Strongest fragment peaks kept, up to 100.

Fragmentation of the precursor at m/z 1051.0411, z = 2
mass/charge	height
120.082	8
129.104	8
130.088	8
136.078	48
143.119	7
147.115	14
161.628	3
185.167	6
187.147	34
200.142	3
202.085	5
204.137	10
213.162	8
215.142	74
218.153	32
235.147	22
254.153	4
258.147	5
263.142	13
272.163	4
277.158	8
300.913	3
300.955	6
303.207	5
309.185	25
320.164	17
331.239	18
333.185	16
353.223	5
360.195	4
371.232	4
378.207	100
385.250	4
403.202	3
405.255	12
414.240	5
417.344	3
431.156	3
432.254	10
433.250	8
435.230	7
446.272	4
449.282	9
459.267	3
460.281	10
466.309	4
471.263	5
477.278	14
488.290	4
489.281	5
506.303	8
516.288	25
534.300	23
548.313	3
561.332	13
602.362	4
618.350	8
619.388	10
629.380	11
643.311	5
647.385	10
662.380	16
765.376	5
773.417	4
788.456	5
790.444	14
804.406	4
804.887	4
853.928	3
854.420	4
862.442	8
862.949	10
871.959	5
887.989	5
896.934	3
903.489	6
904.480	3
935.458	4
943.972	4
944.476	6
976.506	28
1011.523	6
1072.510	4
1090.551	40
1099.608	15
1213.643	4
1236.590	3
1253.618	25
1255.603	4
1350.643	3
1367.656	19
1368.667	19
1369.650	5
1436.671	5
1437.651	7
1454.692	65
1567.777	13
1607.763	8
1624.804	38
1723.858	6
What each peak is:
  129.10 y1-H2O
  130.09 y1-NH3
  136.08 immonium Y
  147.12 y1
  187.15 a2
  200.14 y2-H2O
  202.09 internal-SN
  215.14 b2
  218.15 y2
  235.15 internal-YV-CO
  258.15 internal-GIS
  263.14 internal-YV
  277.16 internal-LY
  320.16 internal-YVG
  331.24 y3
  360.20 b3-H2O
  378.21 b3
  433.25 internal-LYVG
  449.28 a4
  459.27 b4-H2O
  460.28 y4
  477.28 b4
  506.30 a5
  516.29 b5-H2O
  534.30 b5
  561.33 y5
  619.39 a6
  629.38 b6-H2O
  647.39 b6
  662.38 y6
  773.42 y7-NH3
  790.44 y7
  853.93 y16-NH3(2+)
  862.44 y16(2+)
  862.95 y16(2+) 13C
  935.46 y17-NH3(2+)
  943.97 y17(2+)
  944.48 y17(2+) 13C
  976.51 y9
  1011.52 b9
  1090.55 y10
  1236.59 y11-NH3
  1253.62 y11
  1350.64 y12-NH3
  1367.66 y12
  1368.67 y12 13C
  1436.67 y13-H2O
  1454.69 y13
  1567.78 y14
  1607.76 y15-NH3
  1624.80 y15
  1723.86 y16
Interpretation: TLYVGISNYNGEQTTEIAK (confident)
PTMs: none
Calculated monoisotopic mass: 2100.0375 Da
Precursor error: +14.3 ppm
Intensity explained: 76%
Backbone bonds with an ion: 16 of 18
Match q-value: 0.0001
Protein match: Aldo/keto reductase (KIJ12_09370, A0A9Q3SYU6)
Location: 161-179

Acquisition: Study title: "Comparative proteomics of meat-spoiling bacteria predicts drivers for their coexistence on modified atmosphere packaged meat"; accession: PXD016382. Sample details: material: bacterial cells; medium: meat simulation medium; time: exponential growth phase. Enzyme used for proteolysis: trypsin. Which instrument and fragmentation? Q Exactive HF-X and HCD.